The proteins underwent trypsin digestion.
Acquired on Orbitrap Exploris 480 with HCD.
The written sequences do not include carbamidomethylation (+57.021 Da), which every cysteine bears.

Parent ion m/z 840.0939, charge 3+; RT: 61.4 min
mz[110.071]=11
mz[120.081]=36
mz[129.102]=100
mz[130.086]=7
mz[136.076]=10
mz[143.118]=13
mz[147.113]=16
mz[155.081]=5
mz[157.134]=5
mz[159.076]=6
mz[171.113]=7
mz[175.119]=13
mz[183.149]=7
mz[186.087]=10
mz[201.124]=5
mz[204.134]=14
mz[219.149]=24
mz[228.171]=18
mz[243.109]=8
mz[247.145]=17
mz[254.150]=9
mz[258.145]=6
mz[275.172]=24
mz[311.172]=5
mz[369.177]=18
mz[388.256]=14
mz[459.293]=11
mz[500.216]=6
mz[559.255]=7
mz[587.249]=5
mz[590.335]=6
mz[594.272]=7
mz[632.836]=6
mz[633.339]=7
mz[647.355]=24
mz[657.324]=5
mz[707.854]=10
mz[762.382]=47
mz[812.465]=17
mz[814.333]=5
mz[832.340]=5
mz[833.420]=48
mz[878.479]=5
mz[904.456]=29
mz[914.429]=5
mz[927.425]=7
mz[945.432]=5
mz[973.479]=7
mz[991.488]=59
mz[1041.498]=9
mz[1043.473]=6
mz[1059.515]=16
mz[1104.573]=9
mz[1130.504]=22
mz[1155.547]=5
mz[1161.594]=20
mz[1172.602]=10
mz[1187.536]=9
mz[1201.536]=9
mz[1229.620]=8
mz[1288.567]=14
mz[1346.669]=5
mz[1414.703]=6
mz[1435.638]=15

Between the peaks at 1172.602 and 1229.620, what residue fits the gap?
The match is glycine (G): gap 57.018, residue mass 57.021.

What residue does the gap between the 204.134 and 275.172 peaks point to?
The residue matching the gap of 71.038 is alanine (A), residue mass 71.037.

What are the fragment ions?
y1 +K 147.113, y2 +G 204.134, y3 +A 275.172, y4 +L 388.256, y5 +A 459.293, y6 +M 590.335, y7 +G 647.355, y8 +N(+0.98) 762.382, y9 +A 833.420, y10 +A 904.456, y11 +S 991.488, y12 +L 1104.573, y13 +G 1161.594, y15 +GQ 1346.669, b2 +KV 228.171, b11 1059.515, b12 +L 1172.602, b13 +G 1229.620, b15 +QG 1414.703, b15++ 707.854, y1-H2O 129.102, y1-NH3 130.086, y3-NH3 258.145, y11-H2O 973.479, b11-H2O 1041.498, internal-LG-CO 143.118, internal-PG 155.081, internal-TG 159.076, internal-LG 171.113, internal-GQ 186.087, internal-SL 201.124, internal-GQG 243.109, internal-VPG 254.150, internal-PGVD 369.177, internal-PGVDM 500.216, internal-PGVDMS 587.249

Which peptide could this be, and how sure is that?
KVPGVDMSTGSLGQGLSAAN(+0.98)GMALAGK
Estimated probability: 0.99

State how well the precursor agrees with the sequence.
That is an error of +1.3 ppm, since the calculated m/z is 840.0928.

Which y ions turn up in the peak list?
y1, y2, y3, y4, y5, y6, y7, y8, y9, y10, y11, y12, y13 and y15.